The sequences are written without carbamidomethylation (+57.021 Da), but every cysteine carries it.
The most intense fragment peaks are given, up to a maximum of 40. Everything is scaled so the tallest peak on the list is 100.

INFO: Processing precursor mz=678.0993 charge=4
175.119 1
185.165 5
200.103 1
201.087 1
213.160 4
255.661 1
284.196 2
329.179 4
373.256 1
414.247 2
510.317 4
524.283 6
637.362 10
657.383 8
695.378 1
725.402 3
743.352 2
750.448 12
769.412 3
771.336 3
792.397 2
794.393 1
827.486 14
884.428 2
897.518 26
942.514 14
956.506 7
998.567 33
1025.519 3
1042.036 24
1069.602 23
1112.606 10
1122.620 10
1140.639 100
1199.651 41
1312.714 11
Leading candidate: GAAEGAGLGNN[Deamidated]FLSHISAVDGIFHVVR - 75%; else GAAEGAGLGN[Deamidated]NFLSHISAVDGIFHVVR - 5%
These differ only in where the modification sits.
Observed mass: 2708.368 Da
Annotation (top candidate):
| m/z | ion |
|---|---|
| 175.119 | y1 |
| 200.103 | b3 |
| 255.661 | y4++ |
| 373.256 | y3 |
| 414.247 | y7++ |
| 510.317 | y4 |
| 657.383 | y5 |
| 725.402 | y13++ |
| 827.486 | y7 |
| 884.428 | b19++ |
| 942.514 | y8 |
| 956.506 | y17++ |
| 1042.036 | y19++ |
| 1199.651 | y11 |

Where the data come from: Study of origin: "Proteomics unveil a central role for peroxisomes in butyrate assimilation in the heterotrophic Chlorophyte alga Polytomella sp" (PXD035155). Origin (species): Polytomella sp. SAG 198.80. Recorded for this sample: strain: SAG 198.80; material: cells; medium: HBP medium with butyrate (1 gC/L); time: exponential growth phase. The proteins underwent trypsin digestion. The mass spectrometer was Q Exactive HF.